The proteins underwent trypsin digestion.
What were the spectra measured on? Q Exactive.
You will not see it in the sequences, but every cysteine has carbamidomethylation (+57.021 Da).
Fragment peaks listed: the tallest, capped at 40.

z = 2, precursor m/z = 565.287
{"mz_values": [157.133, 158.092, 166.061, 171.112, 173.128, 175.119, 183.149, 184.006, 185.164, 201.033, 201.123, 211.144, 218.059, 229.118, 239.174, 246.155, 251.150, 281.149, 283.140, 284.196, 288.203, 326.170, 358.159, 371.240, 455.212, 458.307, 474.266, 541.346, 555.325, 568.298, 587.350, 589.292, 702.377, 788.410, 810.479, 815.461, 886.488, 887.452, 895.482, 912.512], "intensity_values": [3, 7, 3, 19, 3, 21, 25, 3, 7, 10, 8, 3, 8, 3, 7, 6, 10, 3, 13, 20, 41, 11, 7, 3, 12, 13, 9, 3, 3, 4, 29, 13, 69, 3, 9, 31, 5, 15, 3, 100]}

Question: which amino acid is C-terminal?
Arginine, R.

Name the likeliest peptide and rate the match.
1. GCPLDEIVAR [99%]

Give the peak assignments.
175.119 y1 | 246.155 y2 | 458.307 y4 | 587.350 y5 | 702.377 y6 | 815.461 y7 | 912.512 y8 | 218.059 b2 | 158.092 y1-NH3 | 895.482 y8-NH3 | 171.112 internal VA | 183.149 internal PL-CO | 201.123 internal LD-CO | 211.144 internal PL | 229.118 internal LD | 284.196 internal IVA | 326.170 internal PLD | 358.159 internal LDE | 455.212 internal PLDE | 568.298 internal PLDEI

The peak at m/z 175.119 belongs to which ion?
Peak m/z 175.119 -> y1: the last residue (R), charge 1+.

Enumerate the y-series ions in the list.
y1, y2, y4, y5, y6, y7 and y8.